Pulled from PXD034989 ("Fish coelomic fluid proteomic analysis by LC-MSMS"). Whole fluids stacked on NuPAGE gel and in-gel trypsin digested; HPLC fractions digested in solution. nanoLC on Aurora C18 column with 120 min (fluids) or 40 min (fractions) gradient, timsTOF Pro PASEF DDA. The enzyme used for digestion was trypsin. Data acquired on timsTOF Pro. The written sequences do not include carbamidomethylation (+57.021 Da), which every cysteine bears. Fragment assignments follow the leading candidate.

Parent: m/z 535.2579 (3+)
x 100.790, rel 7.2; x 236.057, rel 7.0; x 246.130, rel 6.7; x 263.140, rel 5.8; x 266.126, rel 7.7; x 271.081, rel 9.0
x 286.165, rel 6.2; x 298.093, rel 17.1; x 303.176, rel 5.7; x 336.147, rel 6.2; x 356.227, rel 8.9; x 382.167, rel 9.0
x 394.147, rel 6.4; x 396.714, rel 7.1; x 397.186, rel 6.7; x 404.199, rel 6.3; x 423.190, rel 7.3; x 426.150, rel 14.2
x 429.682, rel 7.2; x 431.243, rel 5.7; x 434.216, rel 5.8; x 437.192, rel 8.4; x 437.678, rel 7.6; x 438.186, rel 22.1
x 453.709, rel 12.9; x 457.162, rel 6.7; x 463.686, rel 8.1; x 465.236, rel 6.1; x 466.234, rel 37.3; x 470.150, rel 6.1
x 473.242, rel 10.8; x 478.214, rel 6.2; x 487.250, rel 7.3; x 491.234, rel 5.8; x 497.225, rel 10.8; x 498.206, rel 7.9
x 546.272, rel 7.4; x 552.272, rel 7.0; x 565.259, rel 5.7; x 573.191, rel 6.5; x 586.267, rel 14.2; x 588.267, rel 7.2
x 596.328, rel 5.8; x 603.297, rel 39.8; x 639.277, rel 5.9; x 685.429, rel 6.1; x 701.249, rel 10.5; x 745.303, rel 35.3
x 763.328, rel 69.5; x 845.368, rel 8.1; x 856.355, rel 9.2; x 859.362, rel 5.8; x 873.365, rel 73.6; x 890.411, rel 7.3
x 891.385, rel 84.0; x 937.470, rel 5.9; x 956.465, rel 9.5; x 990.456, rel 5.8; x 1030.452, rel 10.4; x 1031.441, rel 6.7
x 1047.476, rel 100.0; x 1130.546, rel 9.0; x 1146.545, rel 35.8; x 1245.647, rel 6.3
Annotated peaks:
303.176  y2
466.234  y3
603.297  y4
763.328  y5
382.167  y5++
891.385  y6
990.456  y7
1047.476  y8
1146.545  y9
586.267  y4-NH3
437.678  y6-NH3++
1030.452  y8-NH3
565.259  y9-NH3++
298.093  int(CH)
426.150  int(QCH)
Top candidate: TEGAVVGVQCHYQR
P(correct): 98%
Modifications: only the fixed ones
Chemical formula: C67H106N22O22S
Share of listed intensity explained: 49%
Bonds covered: 8 of 13
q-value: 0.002
Stretches of unproven order: T1-V5, Q13-R14